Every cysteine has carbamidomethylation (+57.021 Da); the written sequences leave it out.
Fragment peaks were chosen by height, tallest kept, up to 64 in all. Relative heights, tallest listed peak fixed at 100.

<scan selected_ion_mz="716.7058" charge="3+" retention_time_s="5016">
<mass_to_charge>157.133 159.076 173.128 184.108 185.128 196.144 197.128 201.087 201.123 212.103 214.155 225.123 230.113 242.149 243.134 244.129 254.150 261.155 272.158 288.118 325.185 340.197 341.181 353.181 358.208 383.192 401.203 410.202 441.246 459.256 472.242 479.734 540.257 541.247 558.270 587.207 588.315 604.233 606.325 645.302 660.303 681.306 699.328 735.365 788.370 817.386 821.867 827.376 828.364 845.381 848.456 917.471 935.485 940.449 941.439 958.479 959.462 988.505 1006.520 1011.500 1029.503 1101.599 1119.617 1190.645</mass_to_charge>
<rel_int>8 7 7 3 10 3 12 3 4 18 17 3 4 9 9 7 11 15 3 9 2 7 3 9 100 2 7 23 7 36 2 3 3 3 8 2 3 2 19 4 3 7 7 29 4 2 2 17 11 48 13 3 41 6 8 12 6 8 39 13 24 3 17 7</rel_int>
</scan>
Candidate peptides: {"QIQGMSAELAIASLEFTPNK": 0.99}
PTMs: none; Molecular formula: C94H154N24O31S; Calculated monoisotopic mass: 2147.0933 Da; Error: +1.1 ppm; Explained intensity: 86%; Cleavages seen: 14 of 19; From protein: Large ribosomal subunit protein uL22 (rplV, A0A0B2E3S9); Species: Helicobacter pylori; Order taken from the database: Q1-I2, Q3-M5, A7-E8, N19-K20
Annotation: 358.208 [y3] | 845.381 [b8] | 935.485 [y8] | 1006.520 [y9] | 459.256 [y4] | 735.365 [y6] | 1029.503 [b10] | 410.202 [b4-NH3] | 606.325 [y5] | 212.103 [PN internal] | 214.155 [a2] | 827.376 [b8-H2O] | 261.155 [y2] | 1011.500 [b10-H2O] | 848.456 [y7] | 254.150 [IAS-H2O internal] | 185.128 [LA internal] | 243.134 [EL internal] | 288.118 [SAE internal] | 353.181 [b3-NH3] | 242.149 [b2] | 988.505 [y9-H2O] | 941.439 [b9-NH3] | 157.133 [LA-CO internal] | 558.270 [b5] | 173.128 [SL-CO internal] | 340.197 [y3-H2O] | 441.246 [y4-H2O] | 1190.645 [y11] | 244.129 [y2-NH3] | 159.076 [SA internal] | 401.203 [SAEL internal] | 940.449 [b9-H2O] | 201.123 [SL internal] | 645.302 [b6] | 272.158 [IAS internal] | 341.181 [y3-NH3] | 540.257 [b5-H2O] | 541.247 [b5-NH3] | 225.123 [b2-NH3] | 1101.599 [y10-H2O] | 184.108 [PN-CO internal] | 588.315 [y5-H2O] | 917.471 [y8-H2O] | 201.087 [AE internal] | 817.386 [a8]

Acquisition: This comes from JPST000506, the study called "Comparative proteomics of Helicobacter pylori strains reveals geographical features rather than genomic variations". Proteins were subjected to digestion with trypsin.